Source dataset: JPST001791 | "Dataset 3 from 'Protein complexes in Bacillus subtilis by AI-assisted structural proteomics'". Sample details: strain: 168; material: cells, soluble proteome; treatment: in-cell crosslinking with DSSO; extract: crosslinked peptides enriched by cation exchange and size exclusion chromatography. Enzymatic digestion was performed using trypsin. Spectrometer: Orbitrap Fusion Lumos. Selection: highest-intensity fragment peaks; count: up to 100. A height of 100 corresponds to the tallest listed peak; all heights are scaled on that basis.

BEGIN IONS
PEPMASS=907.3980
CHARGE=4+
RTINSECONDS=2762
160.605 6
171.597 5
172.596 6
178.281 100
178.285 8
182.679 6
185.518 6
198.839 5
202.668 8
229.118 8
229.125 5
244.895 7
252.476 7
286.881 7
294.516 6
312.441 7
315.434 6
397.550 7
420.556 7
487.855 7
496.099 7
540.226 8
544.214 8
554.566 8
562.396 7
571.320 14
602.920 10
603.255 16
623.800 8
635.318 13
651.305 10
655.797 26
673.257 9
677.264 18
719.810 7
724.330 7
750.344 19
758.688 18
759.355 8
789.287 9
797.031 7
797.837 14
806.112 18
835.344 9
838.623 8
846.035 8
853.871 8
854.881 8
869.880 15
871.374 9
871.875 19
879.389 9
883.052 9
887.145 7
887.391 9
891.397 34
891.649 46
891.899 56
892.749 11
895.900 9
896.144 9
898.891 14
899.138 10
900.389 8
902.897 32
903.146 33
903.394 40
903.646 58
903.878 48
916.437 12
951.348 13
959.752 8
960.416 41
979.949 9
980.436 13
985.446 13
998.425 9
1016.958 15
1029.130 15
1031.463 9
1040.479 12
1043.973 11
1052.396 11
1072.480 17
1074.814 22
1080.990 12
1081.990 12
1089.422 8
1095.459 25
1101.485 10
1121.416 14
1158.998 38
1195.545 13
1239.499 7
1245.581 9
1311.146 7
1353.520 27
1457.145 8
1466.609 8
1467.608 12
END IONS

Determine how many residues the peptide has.
30 residues long.

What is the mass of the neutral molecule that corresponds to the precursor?
3625.563 Da, where the mass equals 4 times (m/z − 1.00728).

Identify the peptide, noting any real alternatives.
YNEHEDYTSVDIQLIHEDDSKDTEDEALM[Oxidation]R (99%)

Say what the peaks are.
precursor-NH3++++ M+2 903.646
precursor-CH4SO++++ M+2 891.899
y15++ 903.878
precursor-CH4SO++++ M+1 891.649
y16++ 960.416
precursor-NH3++++ M+1 903.394
b19++ 1158.998
precursor-CH4SO++++ 891.397
precursor-NH3++++ 903.146
precursor-H2O++++ 902.897
b11 1353.520
y11++ 655.797
y9 1095.459
y6 750.344
y15-CH4SO++ 871.875
b11++ 677.264
y19+++ 758.688
y18-NH3++ 1072.480
y15+++ M+1 603.255
y17++ 1016.958
y5-CH4SO 571.320
b13++ 797.837
b9-H2O 1121.416
y5 635.318
y8 980.436
b7 951.348
y25+++ 985.446
y8-CH4SO 916.437
b12 M+1 1467.608
y18++ 1080.990
b8 1052.396
b17++ 1043.973
y23+++ 892.749
y15+++ 602.920
b18++ 1101.485
b5 673.257
b22+++ 883.052
y7 879.389
y14++ 835.344
y9-CH4SO 1031.463
b24+++ 959.752
b12 1466.609
b4 544.214
y11-CH4SO++ 623.800
y20+++ 797.031

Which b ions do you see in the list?
b4, b5, b7, b8, b11, b12, b13, b17, b18, b19, b22 and b24.

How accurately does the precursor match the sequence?
Calculated m/z 907.3982 implies an error of -0.3 ppm.

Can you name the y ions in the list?
y5, y6, y7, y8, y9, y11, y14, y15, y16, y17, y18, y19, y20, y23 and y25.

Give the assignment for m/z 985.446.
m/z: 985.446 | Ion: y25+++ | Description: the last 25 residues (DYTSVDIQLIHEDDSKDTEDEALMR), charge 3+